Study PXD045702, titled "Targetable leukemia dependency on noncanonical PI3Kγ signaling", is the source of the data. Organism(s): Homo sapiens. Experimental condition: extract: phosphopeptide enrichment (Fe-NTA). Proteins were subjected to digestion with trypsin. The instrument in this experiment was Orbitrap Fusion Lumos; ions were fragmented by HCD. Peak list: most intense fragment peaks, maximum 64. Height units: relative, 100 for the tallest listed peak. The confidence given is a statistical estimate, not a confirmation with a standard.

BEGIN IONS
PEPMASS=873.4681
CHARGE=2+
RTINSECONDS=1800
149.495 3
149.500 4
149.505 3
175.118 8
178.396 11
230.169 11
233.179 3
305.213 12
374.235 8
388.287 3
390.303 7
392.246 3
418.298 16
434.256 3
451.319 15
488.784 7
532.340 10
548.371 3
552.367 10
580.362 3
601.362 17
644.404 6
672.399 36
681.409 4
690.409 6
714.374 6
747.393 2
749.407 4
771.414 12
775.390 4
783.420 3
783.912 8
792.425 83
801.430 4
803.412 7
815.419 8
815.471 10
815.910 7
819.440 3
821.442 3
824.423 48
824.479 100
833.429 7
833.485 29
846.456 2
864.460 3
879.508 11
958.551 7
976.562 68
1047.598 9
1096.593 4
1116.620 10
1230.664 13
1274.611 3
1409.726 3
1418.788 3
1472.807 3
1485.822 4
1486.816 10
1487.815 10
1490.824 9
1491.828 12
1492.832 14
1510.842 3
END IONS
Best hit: [TMTpro]-INS[Phospho]APPTETK[TMTpro]
Reliability: 0.99
Runners-up: n/a
Modifications: a TMTpro tag on the N-terminus, phosphorylation on S3 and a TMTpro tag on K10; Theoretical neutral mass: 1744.9258 Da; Backbone bonds with an ion: 8 of 9; Protein: Bromodomain adjacent to zinc finger domain protein 1A (BAZ1A, Q9NRL2); Organism: Homo sapiens; Measured neutral mass: 1744.922 Da
Labelled peaks: y1 = 451.319, y2 = 552.367, y3 = 681.409, y5 = 879.508, y6 = 976.562, y6 2+ = 488.784, y7 = 1047.598, b1 = 418.298, b2 = 532.340, y6-H2O = 958.551, y8-H3PO4 = 1116.620, y9-H3PO4 = 1230.664, b3-H3PO4 = 601.362, b4-H3PO4 = 672.399, b8-H3PO4 = 1096.593, a1 = 390.303, precursor-H3PO4 2+ = 824.479, precursor-H2O 2+ = 864.460, whole tag = 305.213